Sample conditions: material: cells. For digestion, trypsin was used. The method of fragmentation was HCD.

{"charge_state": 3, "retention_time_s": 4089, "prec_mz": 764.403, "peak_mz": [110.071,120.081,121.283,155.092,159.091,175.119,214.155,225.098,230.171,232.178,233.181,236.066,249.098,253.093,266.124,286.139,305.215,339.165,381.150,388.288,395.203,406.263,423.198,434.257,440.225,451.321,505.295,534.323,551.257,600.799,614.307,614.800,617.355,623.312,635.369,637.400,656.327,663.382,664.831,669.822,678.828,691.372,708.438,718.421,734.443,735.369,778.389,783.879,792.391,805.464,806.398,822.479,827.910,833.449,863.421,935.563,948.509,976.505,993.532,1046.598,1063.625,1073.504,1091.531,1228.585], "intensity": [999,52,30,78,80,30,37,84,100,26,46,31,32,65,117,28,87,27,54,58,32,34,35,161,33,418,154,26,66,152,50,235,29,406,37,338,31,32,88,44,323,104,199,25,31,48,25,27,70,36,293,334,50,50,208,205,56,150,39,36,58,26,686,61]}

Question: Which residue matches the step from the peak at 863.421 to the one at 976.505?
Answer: Spacing 113.084 -> leucine or isoleucine (L/I), residue mass 113.084.

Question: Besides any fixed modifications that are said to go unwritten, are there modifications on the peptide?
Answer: Yes, this peptide has a TMTpro tag on the N-terminus and a TMTpro tag on K14.

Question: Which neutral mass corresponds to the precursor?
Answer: Taking the proton mass 1.00728 off the m/z and then multiplying by 3 gives 2290.187 Da.

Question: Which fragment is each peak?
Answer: y1 at 451.321; y2 at 637.400; y3 at 708.438; y4 at 822.479; y5 at 935.563; y6 at 1063.625; b1 at 434.257; b2 at 505.295; b3 at 691.372; b4 at 806.398; b5 at 863.421; b6 at 976.505; b7 at 1091.531; b8 at 1228.585; b8²⁺ at 614.800; b9²⁺ at 678.828; b10²⁺ at 735.369; b11²⁺ at 792.391; b12²⁺ at 827.910; y6-NH3 at 1046.598; b9-H2O²⁺ at 669.822; b11-NH3²⁺ at 783.879; a1 at 406.263; a3 at 663.382; a6 at 948.509; DH-CO internal at 225.098; DH internal at 253.093; HQ internal at 266.124; DGL internal at 286.139; DHQ internal at 381.150; GLDH internal at 423.198; H immonium at 110.071; W immonium at 159.091; tag ion at 305.215

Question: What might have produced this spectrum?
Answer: [+304.2071]-EAWDGLDHQINAWK[+304.2071] - confident

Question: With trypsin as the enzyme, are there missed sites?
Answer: Missed cleavages: none.

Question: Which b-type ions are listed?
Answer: b1, b2, b3, b4, b5, b6, b7, b8, b9, b10, b11 and b12.